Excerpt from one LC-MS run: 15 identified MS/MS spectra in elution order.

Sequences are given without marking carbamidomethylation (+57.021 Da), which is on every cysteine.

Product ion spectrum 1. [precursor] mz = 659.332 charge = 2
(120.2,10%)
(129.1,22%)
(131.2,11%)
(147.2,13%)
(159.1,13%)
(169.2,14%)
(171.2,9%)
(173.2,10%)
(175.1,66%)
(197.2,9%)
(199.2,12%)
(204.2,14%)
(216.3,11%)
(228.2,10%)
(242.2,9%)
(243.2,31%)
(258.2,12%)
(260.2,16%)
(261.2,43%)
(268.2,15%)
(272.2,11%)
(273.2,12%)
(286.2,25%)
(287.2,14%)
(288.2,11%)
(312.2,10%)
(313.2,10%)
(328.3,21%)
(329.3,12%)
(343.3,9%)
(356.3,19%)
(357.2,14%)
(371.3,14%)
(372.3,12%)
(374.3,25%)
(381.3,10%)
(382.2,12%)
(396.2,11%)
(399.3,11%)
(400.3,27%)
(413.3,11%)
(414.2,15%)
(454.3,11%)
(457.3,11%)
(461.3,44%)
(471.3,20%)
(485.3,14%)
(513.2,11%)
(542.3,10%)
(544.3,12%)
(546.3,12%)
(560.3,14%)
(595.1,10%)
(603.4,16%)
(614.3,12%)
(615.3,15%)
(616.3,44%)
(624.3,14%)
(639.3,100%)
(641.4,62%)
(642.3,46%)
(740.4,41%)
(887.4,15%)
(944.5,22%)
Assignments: 175.1 y1+; 471.3 y4+; 542.3 y5+; 639.3 y6+; 740.4 y7+; 887.4 y8+; 159.1 b2+; 260.2 b3+; 228.2 y2-H2O+; 454.3 y4-NH3+; 414.2 b5-NH3+; 560.3 b6-H2O+; 356.3 y3-H2O+ or b4-H2O+; 374.3 y3+ or b4+; 944.5 y9+ or b10+; 120.2 imm F
Putative peptide: SATNGFTPAPQAR
Certainty: 0.99

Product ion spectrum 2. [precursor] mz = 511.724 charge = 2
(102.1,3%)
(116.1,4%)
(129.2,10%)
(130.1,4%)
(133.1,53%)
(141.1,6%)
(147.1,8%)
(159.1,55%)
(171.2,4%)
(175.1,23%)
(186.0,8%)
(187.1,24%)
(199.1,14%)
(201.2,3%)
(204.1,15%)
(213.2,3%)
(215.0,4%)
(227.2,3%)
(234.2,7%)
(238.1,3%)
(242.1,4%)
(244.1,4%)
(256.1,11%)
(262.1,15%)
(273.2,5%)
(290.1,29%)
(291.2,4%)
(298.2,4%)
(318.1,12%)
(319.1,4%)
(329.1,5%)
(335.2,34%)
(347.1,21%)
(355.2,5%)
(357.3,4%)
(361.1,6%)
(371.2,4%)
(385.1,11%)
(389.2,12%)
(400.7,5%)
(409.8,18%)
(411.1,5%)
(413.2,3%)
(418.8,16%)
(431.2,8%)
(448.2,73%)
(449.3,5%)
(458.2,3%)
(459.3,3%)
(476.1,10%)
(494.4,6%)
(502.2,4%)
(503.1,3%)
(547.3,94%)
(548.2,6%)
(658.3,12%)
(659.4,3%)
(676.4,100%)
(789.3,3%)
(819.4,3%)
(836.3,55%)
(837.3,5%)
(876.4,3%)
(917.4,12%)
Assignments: 175.1 y1+; 335.2 y2+; 448.2 y3+; 547.3 y4+; 676.4 y5+; 836.3 y6+; 418.8 y6++; 187.1 b2+; 347.1 b3+; 476.1 b4+; 318.1 y2-NH3+; 431.2 y3-NH3+; 658.3 y5-H2O+; 819.4 y6-NH3+; 409.8 y6-H2O++; 329.1 b3-H2O+; 458.2 b4-H2O+; 159.1 a2+; 449.3 y3+ isotope; 548.2 y4+ isotope; 837.3 y6+ isotope
Putative peptide: DACEVICR
Certainty: 0.99

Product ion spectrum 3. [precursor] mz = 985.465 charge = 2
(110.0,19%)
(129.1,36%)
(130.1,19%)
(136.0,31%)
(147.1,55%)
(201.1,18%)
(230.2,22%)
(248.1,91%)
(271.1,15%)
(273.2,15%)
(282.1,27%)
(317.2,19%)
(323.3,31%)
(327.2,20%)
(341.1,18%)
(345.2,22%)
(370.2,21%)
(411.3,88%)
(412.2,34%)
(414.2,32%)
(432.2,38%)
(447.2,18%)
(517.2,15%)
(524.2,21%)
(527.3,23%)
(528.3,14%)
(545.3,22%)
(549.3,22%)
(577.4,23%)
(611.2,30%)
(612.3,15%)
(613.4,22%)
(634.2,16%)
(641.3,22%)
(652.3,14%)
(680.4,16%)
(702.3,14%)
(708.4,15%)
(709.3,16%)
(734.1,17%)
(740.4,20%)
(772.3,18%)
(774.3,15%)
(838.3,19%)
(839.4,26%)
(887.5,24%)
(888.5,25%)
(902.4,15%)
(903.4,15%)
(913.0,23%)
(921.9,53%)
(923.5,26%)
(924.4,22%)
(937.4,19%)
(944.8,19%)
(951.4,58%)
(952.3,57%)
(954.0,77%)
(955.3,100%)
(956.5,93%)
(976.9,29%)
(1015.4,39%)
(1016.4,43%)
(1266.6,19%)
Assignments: 147.1 y1+; 248.1 y2+; 411.3 y3+; 524.2 y4+; 611.2 y5+; 955.3 y8+; 734.1 y13++; 201.1 b2+; 447.2 b4+; 641.3 b6+; 902.4 b9+; 1015.4 b10+; 129.1 y1-H2O+; 230.2 y2-H2O+; 937.4 y8-H2O+; 282.1 b3-H2O+; 613.4 a6+; 680.4 b13++ or b7-H2O+; 110.0 imm H; 136.0 imm Y; 412.2 y3+ isotope; 612.3 y5+ isotope
Putative peptide: ISVM[Oxidation]GHGM[Oxidation]GIPSCSIYTK
Certainty: 0.99

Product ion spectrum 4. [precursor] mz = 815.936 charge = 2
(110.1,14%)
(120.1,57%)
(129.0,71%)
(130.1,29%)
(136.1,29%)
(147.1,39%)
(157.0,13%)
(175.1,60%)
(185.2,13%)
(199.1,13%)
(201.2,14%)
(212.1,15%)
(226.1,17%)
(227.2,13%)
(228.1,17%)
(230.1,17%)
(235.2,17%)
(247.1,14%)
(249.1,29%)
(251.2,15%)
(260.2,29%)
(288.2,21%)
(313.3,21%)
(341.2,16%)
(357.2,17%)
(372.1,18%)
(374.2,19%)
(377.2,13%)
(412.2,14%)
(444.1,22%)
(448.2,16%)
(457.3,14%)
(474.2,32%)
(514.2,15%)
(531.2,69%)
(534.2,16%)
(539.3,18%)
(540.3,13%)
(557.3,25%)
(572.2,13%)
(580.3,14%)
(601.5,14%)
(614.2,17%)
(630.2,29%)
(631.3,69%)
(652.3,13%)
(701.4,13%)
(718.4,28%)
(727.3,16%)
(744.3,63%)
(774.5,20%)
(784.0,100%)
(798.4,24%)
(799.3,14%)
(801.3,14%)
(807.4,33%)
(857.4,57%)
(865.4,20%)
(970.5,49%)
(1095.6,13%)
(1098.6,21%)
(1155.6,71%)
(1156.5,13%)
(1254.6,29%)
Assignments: 175.1 y1+; 474.2 y4+; 531.2 y5+; 630.2 y6+; 744.3 y7+; 857.4 y8+; 970.5 y9+; 1098.6 y10+; 1155.6 y11+; 701.4 y13++; 230.1 b2+; 157.0 y1-H2O+; 727.3 y7-NH3+; 212.1 b2-H2O+; 448.2 a4+; 377.2 y3+ or b3+; 1254.6 y12+ or b12+; 1156.5 y11+ isotope
Putative peptide: KTM[Oxidation]VGQLLNVGPSDR
Certainty: 0.99

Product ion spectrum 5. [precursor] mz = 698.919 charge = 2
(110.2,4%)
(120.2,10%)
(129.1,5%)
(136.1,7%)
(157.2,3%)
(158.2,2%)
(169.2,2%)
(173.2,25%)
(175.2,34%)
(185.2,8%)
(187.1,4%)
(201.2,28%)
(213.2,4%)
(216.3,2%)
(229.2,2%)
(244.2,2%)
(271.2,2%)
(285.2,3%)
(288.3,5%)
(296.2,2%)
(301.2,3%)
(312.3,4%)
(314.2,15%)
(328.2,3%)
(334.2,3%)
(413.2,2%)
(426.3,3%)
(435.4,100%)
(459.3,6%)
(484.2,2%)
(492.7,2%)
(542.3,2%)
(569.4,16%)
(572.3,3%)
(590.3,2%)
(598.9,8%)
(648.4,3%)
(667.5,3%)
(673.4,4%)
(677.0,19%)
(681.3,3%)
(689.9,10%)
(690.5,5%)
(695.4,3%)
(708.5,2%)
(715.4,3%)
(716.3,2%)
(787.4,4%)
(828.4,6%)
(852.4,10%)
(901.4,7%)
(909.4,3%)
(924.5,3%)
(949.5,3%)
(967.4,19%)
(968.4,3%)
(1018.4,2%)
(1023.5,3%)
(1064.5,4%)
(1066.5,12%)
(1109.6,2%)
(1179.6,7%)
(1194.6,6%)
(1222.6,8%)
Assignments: 175.2 y1+; 288.3 y2+; 569.4 y5+; 435.4 y8++; 598.9 y11++; 648.4 y12++; 201.2 b2+; 314.2 b3+; 413.2 b4+; 828.4 b8+; 1109.6 b11+; 157.2 y1-H2O+; 271.2 y2-NH3+; 708.5 y6-NH3+; 296.2 b3-H2O+; 173.2 a2+; 689.9 parent-H2O++
Putative peptide: TVLVDGSRPAILR
Certainty: 0.99

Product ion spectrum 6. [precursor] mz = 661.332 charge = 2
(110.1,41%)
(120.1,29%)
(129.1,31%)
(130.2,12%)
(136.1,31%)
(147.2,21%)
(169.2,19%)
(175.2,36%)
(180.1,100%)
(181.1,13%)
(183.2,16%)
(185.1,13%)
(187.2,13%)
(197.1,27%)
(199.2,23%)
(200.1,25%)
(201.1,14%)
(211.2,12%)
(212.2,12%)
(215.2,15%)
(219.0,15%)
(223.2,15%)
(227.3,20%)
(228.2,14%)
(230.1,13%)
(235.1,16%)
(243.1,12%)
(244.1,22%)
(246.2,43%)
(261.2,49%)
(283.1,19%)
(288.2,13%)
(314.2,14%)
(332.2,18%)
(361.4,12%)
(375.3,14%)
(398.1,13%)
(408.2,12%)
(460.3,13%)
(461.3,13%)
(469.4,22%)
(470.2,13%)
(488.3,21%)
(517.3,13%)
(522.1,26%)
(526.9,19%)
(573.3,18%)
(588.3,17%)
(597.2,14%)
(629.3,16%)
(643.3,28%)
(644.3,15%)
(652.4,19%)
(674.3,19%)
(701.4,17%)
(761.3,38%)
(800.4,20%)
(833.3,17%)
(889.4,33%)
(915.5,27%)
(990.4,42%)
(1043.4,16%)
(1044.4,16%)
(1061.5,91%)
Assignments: 175.2 y1+; 246.2 y2+; 375.3 y3+; 488.3 y4+; 674.3 y5+; 761.3 y6+; 889.4 y7+; 990.4 y8+; 1061.5 y9+; 261.2 b2+; 332.2 b3+; 243.1 b2-H2O+; 314.2 b3-H2O+; 652.4 parent-H2O++
Putative peptide: LM[Oxidation]ATQSWLEAR
Certainty: 0.99

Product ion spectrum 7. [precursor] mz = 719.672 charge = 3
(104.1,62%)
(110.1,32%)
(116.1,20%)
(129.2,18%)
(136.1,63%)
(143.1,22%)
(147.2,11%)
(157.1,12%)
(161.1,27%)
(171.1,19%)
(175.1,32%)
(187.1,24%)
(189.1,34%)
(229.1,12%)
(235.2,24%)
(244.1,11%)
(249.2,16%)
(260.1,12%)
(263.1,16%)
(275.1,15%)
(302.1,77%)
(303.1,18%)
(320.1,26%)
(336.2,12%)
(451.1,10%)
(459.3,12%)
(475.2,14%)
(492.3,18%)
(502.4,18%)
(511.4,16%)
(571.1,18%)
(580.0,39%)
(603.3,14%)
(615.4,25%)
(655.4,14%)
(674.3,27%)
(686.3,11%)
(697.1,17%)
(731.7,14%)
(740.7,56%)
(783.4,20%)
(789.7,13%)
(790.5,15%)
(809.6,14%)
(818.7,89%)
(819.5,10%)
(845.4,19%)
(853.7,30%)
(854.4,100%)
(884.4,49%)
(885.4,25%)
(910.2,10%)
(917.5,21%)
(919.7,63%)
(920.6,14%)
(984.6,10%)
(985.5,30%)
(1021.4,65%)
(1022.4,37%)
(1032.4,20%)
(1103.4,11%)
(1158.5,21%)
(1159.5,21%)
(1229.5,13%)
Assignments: 175.1 y1+; 492.3 y4+; 655.4 y5+; 783.4 y6+; 884.4 y7+; 1021.4 y8+; 511.4 y8++; 1158.5 y9+; 580.0 y9++; 1229.5 y10+; 615.4 y10++; 697.1 y11++; 740.7 y12++; 818.7 y14++; 854.4 y15++; 919.7 y16++; 189.1 b2+; 320.1 b3+; 451.1 b4+; 157.1 y1-H2O+; 475.2 y4-NH3+; 171.1 b2-H2O+; 302.1 b3-H2O+; 161.1 a2+; 104.1 imm M; 110.1 imm H; 136.1 imm Y; 885.4 y7+ isotope; 1022.4 y8+ isotope
Putative peptide: STMMAGVSYAHHTQYGFLR
Certainty: 0.99

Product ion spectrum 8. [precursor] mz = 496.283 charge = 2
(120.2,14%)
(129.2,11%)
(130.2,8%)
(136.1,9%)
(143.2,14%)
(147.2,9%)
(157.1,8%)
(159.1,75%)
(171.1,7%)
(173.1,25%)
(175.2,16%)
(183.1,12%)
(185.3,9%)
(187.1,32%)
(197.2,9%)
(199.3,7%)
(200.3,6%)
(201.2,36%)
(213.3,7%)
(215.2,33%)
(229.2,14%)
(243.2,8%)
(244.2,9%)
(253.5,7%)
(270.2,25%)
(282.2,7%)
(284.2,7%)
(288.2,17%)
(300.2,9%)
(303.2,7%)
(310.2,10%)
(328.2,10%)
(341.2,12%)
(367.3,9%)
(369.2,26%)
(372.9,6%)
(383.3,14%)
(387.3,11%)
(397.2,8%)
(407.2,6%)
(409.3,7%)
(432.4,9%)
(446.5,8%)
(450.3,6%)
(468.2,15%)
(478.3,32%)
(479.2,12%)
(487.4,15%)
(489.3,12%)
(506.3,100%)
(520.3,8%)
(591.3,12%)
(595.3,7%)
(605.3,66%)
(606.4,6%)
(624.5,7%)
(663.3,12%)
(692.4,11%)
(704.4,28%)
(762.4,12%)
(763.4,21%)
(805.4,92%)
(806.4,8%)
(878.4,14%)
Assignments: 175.2 y1+; 409.3 y3+; 506.3 y4+; 605.3 y5+; 303.2 y5++; 704.4 y6+; 805.4 y7+; 187.1 b2+; 288.2 b3+; 387.3 b4+; 157.1 y1-H2O+; 489.3 y4-NH3+; 270.2 b3-H2O+; 369.2 b4-H2O+; 468.2 b5-H2O+; 159.1 a2+; 487.4 parent-H2O++; 120.2 imm F; 606.4 y5+ isotope; 806.4 y7+ isotope
Putative peptide: SVTVVPSFR
Certainty: 0.99

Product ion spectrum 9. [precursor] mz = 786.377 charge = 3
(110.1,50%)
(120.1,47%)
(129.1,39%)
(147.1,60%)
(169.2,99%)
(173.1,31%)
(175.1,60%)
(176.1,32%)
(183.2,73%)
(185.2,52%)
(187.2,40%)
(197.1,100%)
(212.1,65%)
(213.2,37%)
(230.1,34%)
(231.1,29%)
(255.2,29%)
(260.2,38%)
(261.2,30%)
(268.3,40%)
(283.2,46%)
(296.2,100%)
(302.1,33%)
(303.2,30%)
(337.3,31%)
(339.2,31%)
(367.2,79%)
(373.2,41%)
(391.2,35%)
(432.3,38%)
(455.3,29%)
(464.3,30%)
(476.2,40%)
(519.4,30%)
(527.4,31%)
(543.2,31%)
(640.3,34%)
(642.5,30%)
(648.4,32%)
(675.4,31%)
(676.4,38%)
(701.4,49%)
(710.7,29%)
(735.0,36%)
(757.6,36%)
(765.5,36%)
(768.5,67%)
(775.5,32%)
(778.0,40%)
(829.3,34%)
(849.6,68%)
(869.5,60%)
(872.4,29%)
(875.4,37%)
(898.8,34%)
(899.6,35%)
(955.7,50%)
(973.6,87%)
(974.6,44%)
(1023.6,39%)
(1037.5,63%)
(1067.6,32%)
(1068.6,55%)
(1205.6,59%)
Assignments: 147.1 y1+; 260.2 y2+; 432.3 y4+; 775.5 y7+; 973.6 y9+; 849.6 y15++; 898.8 y16++; 955.7 y17++; 230.1 b3+; 872.4 b9-H2O+; 129.1 b2+ or y1-H2O+; 110.1 imm H; 974.6 y9+ isotope
Putative peptide: AGTAM[Oxidation]LVDDYGHHPTEVDATIK
Certainty: 0.90

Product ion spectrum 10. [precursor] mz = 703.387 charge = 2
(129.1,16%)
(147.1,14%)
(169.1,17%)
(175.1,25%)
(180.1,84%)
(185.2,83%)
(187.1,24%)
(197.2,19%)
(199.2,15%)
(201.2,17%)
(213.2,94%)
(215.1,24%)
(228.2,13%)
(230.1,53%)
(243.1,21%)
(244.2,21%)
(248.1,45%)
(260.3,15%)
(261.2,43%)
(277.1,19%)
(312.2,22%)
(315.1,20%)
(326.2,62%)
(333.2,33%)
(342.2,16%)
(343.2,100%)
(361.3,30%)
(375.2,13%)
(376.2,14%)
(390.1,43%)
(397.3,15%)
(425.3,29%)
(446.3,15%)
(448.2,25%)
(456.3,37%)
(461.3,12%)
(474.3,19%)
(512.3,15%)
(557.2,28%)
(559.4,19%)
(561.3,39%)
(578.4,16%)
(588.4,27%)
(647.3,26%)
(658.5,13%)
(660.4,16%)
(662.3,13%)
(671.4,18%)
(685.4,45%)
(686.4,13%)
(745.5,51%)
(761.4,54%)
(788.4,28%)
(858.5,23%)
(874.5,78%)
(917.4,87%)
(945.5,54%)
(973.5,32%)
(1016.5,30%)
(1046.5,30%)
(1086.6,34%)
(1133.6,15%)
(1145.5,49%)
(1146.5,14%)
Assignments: 175.1 y1+; 375.2 y3+; 446.3 y4+; 559.4 y5+; 658.5 y6+; 745.5 y7+; 858.5 y8+; 945.5 y9+; 1046.5 y10+; 1133.6 y11+; 461.3 b5+; 342.2 b4-H2O+; 343.2 b4-NH3+
Putative peptide: GTNSTSLSVLATVR
Certainty: 0.90

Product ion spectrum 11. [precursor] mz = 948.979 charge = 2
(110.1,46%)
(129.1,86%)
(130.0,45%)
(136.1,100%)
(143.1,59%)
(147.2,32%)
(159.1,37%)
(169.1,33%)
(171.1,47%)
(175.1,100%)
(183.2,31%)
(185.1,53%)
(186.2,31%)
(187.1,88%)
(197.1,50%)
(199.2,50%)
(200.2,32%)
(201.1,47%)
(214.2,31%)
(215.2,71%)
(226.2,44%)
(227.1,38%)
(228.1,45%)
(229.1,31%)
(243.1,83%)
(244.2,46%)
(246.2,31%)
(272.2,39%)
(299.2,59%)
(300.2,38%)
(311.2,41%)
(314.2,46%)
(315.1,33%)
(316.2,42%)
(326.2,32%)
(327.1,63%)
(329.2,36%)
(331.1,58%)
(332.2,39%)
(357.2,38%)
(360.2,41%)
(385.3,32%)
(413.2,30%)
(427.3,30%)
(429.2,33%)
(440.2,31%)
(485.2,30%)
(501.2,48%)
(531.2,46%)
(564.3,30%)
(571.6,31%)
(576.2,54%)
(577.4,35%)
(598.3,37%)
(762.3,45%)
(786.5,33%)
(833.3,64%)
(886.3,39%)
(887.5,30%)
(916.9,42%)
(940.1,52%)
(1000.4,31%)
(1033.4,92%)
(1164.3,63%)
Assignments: 175.1 y1+; 576.2 y5+; 762.3 y7+; 833.3 y8+; 1033.4 y10+; 215.2 b2+; 197.1 b2-H2O+; 187.1 a2+; 940.1 parent-H2O++; 136.1 imm Y
Putative peptide: LTYAGNLMSLASVAQSDR
Certainty: 0.90

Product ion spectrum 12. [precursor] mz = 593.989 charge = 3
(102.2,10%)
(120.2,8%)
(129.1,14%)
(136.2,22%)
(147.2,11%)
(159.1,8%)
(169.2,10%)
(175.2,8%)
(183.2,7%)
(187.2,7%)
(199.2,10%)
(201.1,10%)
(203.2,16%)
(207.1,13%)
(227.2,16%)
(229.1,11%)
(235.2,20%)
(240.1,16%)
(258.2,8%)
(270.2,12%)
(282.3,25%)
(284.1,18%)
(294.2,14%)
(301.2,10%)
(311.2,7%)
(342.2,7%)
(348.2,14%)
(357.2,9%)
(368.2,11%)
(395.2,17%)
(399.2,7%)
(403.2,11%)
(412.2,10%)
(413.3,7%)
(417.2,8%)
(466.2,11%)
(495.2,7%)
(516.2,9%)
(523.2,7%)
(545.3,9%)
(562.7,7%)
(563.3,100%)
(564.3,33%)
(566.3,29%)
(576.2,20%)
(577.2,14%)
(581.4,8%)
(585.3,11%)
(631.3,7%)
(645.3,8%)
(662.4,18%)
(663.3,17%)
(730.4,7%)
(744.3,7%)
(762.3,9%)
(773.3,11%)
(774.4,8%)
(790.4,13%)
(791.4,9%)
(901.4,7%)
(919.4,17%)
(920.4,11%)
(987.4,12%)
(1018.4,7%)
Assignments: 147.2 y1+; 294.2 y2+; 395.2 y3+; 466.2 y4+; 563.3 y5+; 282.3 y5++; 662.4 y6+; 790.4 y7+; 919.4 y8+; 1018.4 y9+; 235.2 b2+; 348.2 b3+; 576.2 b5+; 762.3 b7+; 545.3 y5-H2O+; 901.4 y8-H2O+; 207.1 a2+; 645.3 b6-H2O+ or y6-NH3+; 773.3 y14++ or y7-NH3+; 120.2 imm F; 136.2 imm Y; 564.3 y5+ isotope; 791.4 y7+ isotope; 920.4 y8+ isotope
Putative peptide: YALLDSVVEQVPATFK
Certainty: 0.99

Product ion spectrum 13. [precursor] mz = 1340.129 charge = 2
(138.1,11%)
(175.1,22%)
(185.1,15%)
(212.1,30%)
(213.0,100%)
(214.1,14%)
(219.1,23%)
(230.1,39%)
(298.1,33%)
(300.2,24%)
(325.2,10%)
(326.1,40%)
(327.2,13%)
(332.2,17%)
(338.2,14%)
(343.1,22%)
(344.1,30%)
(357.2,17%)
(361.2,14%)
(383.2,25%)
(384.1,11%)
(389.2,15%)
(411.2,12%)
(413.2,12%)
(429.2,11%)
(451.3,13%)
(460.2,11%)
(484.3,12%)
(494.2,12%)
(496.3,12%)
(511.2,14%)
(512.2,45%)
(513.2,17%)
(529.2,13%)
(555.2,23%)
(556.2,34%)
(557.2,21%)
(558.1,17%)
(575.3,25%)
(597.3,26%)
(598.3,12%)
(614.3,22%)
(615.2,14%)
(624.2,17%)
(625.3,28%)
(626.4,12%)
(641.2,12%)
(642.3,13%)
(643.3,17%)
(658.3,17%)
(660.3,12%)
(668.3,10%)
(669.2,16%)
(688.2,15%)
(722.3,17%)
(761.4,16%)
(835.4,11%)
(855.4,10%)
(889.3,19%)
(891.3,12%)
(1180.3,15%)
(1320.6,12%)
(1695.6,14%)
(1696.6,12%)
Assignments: 175.1 y1+; 338.2 y2+; 451.3 y3+; 614.3 y4+; 761.4 y5+; 889.3 y6+; 230.1 b2+; 361.2 b3+; 597.3 y4-NH3+; 212.1 b2-H2O+; 213.0 b2-NH3+; 343.1 b3-H2O+; 344.1 b3-NH3+; 555.2 b5-H2O+; 556.2 b5-NH3+; 668.3 b6-H2O+; 669.2 b6-NH3+; 855.4 b8-NH3+; 658.3 a6+; 598.3 y4-NH3+ isotope
Putative peptide: QTMPDIGELPDYGPFEQFYLYR
Certainty: 0.90

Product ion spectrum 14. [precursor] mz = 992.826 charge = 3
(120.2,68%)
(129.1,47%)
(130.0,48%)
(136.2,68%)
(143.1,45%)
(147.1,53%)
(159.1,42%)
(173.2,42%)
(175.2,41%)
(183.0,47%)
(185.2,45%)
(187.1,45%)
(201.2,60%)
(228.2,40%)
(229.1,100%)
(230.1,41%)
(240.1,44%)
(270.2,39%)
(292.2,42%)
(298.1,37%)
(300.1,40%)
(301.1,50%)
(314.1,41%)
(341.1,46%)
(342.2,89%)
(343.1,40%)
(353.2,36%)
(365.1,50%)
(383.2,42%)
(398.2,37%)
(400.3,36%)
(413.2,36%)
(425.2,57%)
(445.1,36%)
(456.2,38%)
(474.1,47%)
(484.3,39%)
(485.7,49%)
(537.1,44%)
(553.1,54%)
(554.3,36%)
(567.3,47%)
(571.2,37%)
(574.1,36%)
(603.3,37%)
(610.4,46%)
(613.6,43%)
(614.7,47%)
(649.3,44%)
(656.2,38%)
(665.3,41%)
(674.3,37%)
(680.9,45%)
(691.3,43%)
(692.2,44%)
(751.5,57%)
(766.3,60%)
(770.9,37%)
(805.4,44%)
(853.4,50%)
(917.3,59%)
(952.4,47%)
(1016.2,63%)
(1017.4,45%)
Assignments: 147.1 y1+; 365.1 y3+; 537.1 y5+; 665.3 y6+; 766.3 y7+; 853.4 y8+; 1016.2 y9+; 952.4 y19++; 229.1 b2+; 342.2 b3+; 571.2 b5+; 201.2 a2+; 314.1 a3+; 136.2 imm Y; 1017.4 y9+ isotope
Putative peptide: DLLTQAEATMTSAVSAVTAVYSTQTAM[Oxidation]AK
Certainty: 0.90

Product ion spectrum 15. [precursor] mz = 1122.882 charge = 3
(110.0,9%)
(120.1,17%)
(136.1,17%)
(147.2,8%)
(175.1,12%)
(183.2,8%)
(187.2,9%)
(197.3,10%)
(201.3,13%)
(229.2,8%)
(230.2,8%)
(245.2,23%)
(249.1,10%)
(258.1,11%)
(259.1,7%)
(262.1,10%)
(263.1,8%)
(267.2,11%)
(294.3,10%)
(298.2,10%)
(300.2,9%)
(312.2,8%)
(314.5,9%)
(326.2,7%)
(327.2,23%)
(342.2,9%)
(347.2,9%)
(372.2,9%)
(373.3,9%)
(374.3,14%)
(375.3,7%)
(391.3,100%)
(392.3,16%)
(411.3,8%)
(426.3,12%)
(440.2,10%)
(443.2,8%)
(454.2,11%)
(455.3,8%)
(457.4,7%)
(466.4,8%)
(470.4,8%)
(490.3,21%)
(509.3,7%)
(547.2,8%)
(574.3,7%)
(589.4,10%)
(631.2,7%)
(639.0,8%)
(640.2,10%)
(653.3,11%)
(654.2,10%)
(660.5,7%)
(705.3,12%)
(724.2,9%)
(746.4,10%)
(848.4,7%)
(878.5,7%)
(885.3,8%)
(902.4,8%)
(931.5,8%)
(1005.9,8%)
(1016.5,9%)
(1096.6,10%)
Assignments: 147.2 y1+; 294.3 y2+; 391.3 y3+; 490.3 y4+; 653.3 y5+; 327.2 y5++; 724.2 y6+; 878.5 b7+; 1096.6 b9+; 373.3 y3-H2O+; 249.1 a2+; 374.3 b3-H2O+ or y3-NH3+; 120.1 imm F; 136.1 imm Y
Putative peptide: YLDIDEEFATVLVEEGFSTLEELAYVPM[Oxidation]K
Certainty: 0.90

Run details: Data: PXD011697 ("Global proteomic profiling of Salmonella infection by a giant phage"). organism=Salmonella phage SPN3US. Recorded for this sample: material: cells; medium: M9CA medium with glucose. Protein cleavage by trypsin. The data come from Orbitrap Fusion Lumos. Expect fragment mass errors of up to 0.5 m/z.